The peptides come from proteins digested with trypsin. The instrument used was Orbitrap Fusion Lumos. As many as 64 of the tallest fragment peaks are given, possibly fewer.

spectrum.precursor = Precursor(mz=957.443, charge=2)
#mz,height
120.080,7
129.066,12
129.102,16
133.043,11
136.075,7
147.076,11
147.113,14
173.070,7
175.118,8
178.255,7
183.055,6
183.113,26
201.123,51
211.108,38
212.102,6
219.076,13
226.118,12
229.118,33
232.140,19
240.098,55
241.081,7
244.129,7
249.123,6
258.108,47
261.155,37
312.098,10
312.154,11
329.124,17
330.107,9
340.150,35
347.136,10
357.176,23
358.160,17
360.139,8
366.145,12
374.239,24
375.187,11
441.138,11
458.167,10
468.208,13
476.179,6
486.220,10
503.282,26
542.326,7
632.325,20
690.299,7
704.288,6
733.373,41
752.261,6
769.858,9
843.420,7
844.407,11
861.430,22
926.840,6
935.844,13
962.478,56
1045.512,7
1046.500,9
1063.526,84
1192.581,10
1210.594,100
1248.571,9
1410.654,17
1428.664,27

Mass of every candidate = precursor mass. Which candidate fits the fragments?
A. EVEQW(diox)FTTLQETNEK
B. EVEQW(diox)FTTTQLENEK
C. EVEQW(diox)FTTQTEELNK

Pick C, EVEQW(diox)FTTQTEELNK. Ion matches (b and y): 10 for A, 11 for B and 15 for C.

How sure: 0.90
Explained peaks: 120.080 Imm-F | 129.102 y1-H2O | 147.113 y1 | 201.123 a2 | 211.108 b2-H2O | 229.118 b2 | 240.098 internal-EQ-H2O | 244.129 y2-NH3 | 249.123 internal-FT | 258.108 internal-EQ | 261.155 y2 | 340.150 b3-H2O | 347.136 internal-QW(diox) | 357.176 internal-VEQ | 358.160 b3 | 360.139 internal-TEE | 366.145 internal-W(diox)F | 374.239 y3 | 458.167 internal-EQW(diox)-H2O | 468.208 b4-H2O | 476.179 internal-EQW(diox) | 486.220 b4 | 503.282 y4 | 632.325 y5 | 704.288 b5 | 733.373 y6 | 769.858 y12-H2O++ | 843.420 y7-H2O | 844.407 y7-NH3 | 861.430 y7 | 962.478 y8 | 1045.512 y9-H2O | 1046.500 y9-NH3 | 1063.526 y9 | 1192.581 y10-H2O | 1210.594 y10 | 1410.654 y11-H2O | 1428.664 y11